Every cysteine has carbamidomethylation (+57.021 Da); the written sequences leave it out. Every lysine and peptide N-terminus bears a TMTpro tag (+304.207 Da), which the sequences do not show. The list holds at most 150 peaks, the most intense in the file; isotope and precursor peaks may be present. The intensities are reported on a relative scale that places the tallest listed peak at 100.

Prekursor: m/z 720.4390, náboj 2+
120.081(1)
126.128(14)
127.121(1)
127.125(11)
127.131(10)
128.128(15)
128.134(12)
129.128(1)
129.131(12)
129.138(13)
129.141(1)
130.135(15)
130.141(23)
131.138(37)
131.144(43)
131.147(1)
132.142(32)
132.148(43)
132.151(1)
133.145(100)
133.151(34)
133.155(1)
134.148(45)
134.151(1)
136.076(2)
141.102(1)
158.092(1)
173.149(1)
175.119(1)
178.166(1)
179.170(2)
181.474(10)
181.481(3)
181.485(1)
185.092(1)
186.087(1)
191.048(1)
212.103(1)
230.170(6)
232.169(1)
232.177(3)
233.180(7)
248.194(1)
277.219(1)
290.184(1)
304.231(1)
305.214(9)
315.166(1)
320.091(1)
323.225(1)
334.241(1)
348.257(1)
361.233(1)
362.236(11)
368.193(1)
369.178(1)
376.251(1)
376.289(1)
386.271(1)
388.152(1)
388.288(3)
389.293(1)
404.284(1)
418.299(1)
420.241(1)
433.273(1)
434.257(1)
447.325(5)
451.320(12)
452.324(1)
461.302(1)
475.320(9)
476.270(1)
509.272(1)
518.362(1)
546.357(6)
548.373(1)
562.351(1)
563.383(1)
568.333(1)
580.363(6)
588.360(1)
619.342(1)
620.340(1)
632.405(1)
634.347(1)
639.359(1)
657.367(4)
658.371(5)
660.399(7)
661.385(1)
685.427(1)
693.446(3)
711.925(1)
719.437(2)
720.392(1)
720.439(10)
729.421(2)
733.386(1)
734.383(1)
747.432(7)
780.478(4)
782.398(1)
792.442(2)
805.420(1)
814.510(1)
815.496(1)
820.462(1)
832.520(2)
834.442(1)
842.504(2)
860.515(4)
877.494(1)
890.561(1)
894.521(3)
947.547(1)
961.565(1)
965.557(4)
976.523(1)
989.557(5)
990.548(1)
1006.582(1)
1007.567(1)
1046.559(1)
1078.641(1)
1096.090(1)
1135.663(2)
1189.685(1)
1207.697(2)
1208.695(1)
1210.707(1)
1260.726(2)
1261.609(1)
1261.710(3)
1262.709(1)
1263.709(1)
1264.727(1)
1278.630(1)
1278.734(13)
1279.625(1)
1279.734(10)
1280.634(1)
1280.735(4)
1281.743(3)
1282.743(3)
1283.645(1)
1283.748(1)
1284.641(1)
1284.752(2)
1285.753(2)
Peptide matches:
1. GIANSLEK	very strong, 99%
Modifications: only the fixed ones
Formula: C51[13C]14H112N12[15N]4O19
Theoretical neutral mass: 1438.8641 Da
Precursor error: -0.4 ppm
Share of listed intensity explained: 81%
Protein match: Nesprin-1 (Syne1, Q6ZWR6)
Residues: 7684-7691
Species: Mus musculus
Observed mass: 1438.863 Da
Order taken from the database: none
Peak assignments:
133.145 tag reporter
134.148 tag reporter
132.148 tag reporter
131.144 tag reporter
131.138 tag reporter
133.151 tag reporter
132.142 tag reporter
130.141 tag reporter
130.135 tag reporter
128.128 tag reporter
126.128 tag reporter
129.138 tag reporter
129.131 tag reporter
128.134 tag reporter
451.320 y1
362.236 b1
127.125 tag reporter
127.131 tag reporter
720.439 parent(2+)
305.214 whole tag
475.320 b2
660.399 b4
747.432 b5
546.357 b3
580.363 y2
989.557 b7
447.325 a2
965.557 y6
780.478 y4
860.515 b6
894.521 y5
693.446 y3
729.421 b5-H2O
842.504 b6-H2O
719.437 a5
832.520 a6
562.351 y2-H2O
632.405 a4
518.362 a3
961.565 a7
134.151 tag reporter
452.324 y1 M+1
129.141 tag reporter
131.147 tag reporter
334.241 a1
711.925 parent-NH3(2+)
158.092 internal AN-CO
1078.641 y7
186.087 internal AN
127.121 tag reporter
129.128 tag reporter
133.155 tag reporter
132.151 tag reporter
947.547 y6-H2O
877.494 y5-NH3
315.166 internal NSL

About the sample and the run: The study covers Homo sapiens and Mus musculus. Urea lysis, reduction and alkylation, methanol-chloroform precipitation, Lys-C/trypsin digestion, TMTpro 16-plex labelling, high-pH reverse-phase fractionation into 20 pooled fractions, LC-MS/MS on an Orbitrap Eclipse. Sample details: run type: fraction series; material: hippocampus; tmt channels: wild type and Crbn knockout mice (4 each); fraction: 10. Proteolytic enzyme: trypsin. Mass spectrometer: Orbitrap Eclipse. Fragmentation method: HCD.